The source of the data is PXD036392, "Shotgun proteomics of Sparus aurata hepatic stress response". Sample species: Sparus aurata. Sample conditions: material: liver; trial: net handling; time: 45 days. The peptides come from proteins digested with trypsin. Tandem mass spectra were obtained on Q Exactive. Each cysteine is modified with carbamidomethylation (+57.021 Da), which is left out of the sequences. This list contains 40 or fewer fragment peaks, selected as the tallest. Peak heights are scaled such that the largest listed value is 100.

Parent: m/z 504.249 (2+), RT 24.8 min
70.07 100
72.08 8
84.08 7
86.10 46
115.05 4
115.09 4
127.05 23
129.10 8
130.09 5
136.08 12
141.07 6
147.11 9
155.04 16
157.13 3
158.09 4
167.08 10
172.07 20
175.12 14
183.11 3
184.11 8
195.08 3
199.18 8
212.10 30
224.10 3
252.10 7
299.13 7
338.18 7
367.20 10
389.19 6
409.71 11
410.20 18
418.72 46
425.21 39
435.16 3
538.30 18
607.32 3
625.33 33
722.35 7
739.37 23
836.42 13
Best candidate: GNPNSLSYR
Assignment confidence: confident, 99%
Elemental formula: C42H66N14O15 | Theoretical neutral mass: 1006.4832 Da | Explained intensity: 80% | Cleavages seen: 7 of 8 | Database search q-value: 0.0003 | Precursor neutral mass: 1006.483 Da | Residues the ladder does not order: G1-N2
Marked peaks: 175.12 [y1+], 338.18 [y2+], 425.21 [y3+], 538.30 [y4+], 625.33 [y5+], 739.37 [y6+], 836.42 [y7+], 418.72 [y7++], 172.07 [b2+], 158.09 [y1-NH3+], 607.32 [y5-H2O+], 722.35 [y6-NH3+], 409.71 [y7-H2O++], 410.20 [y7-NH3++], 155.04 [b2-NH3+], 252.10 [b3-NH3+], 184.11 [int NP-CO], 212.10 [int NP], 299.13 [int PNS], 70.07 [imm. P], 86.10 [imm. L/I], 136.08 [imm. Y]